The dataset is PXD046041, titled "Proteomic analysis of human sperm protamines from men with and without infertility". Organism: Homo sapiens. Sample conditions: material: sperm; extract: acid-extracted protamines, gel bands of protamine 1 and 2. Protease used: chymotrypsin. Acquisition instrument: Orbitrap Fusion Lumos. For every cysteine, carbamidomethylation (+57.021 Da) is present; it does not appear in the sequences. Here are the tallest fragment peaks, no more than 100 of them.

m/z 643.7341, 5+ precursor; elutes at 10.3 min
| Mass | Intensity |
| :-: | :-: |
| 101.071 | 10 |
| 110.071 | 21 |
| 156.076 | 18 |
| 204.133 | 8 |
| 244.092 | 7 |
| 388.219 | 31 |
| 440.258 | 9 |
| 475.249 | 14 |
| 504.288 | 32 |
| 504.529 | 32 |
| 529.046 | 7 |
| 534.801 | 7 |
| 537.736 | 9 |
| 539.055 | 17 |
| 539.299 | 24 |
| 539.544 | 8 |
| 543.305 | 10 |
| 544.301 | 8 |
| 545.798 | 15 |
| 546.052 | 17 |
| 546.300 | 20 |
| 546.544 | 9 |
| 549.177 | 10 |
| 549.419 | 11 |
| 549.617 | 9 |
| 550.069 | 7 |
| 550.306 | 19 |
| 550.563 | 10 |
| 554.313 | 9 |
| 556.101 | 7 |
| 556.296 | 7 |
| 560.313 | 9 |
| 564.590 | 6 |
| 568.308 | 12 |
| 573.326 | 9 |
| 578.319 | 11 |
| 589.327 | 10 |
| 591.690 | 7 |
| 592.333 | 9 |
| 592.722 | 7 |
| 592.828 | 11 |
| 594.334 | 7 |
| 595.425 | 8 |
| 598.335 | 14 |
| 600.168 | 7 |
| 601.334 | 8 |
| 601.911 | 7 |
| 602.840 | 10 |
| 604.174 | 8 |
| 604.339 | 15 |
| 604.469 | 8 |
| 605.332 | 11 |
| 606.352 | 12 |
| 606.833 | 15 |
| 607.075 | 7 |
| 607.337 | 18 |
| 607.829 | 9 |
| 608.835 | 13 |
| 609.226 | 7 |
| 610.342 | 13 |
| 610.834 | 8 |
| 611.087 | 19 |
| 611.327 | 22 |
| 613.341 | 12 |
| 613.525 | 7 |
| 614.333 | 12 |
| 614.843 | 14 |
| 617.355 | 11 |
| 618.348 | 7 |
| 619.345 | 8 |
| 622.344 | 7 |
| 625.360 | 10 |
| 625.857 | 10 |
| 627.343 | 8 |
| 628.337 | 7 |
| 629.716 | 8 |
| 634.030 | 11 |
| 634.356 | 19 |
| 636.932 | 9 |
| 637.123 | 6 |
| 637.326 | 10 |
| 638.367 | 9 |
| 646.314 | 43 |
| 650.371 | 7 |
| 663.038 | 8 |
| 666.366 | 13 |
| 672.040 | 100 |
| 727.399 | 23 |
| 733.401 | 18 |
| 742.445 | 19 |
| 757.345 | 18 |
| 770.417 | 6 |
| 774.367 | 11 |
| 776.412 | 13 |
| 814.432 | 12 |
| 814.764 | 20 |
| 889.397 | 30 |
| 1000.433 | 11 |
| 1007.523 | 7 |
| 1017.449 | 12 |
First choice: HRVVIHHKGGKAHRGTQNPSQDQGNSPSGK, probability 0.90
Modified residues: none
Formula: C133H216N52O42
Error: -0.7 ppm
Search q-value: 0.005
Taxon: Homo sapiens
Neutral mass: 3213.634 Da
Identified fragments:
- 672.040: b18+++
- 646.314: y7
- 388.219: y4
- 889.397: y9
- 110.071: imm. H
- 814.764: b22+++ M+1
- 742.445: b6
- 733.401: b20+++
- 757.345: y8-NH3
- 475.249: y5
- 1017.449: y10
- 814.432: b22+++
- 634.030: b17+++
- 774.367: y8
- 1000.433: y10-NH3
- 101.071: imm. Q
- 440.258: b7++
- 204.133: y2